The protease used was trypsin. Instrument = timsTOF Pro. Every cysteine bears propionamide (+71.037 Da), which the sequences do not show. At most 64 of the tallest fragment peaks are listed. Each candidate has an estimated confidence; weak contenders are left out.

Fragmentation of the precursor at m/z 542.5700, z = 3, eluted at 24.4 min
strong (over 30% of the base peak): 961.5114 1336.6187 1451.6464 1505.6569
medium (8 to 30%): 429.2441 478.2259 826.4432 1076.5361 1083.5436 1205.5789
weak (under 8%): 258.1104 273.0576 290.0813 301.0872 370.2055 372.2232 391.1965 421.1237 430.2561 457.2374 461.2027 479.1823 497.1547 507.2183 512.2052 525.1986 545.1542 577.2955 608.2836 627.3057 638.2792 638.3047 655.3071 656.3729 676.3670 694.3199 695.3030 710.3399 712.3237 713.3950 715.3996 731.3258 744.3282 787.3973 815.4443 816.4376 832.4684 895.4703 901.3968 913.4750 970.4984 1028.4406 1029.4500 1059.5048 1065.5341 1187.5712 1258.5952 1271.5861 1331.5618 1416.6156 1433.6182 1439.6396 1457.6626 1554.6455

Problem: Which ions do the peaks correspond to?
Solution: 1336.6187 = y11; 1451.6464 = y12; 961.5114 = y8; 1205.5789 = y10; 1076.5361 = y9; 478.2259 = y4; 676.3670 = y6; 1187.5712 = y10-H2O; 577.2955 = y5; 1059.5048 = y9-NH3; 832.4684 = y7; 1433.6182 = y12-H2O; 290.0813 = b2; 525.1986 = b8^2; 461.2027 = y4-NH3; 391.1965 = y3; 421.1237 = b3; 815.4443 = y7-NH3

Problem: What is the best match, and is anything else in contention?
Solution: CDMEDERVVSSER (confident, 99%)

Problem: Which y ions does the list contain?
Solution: y3, y4, y5, y6, y7, y8, y9, y10, y11 and y12.

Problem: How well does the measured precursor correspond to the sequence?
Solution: m/z calculated: 542.5680. Resulting error: +3.7 ppm.

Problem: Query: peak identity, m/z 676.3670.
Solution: The peak at m/z 676.3670 is the ion y6, which here means the last 6 residues (VVSSER), charge 1+.

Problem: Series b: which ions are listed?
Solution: b2, b3 and b8.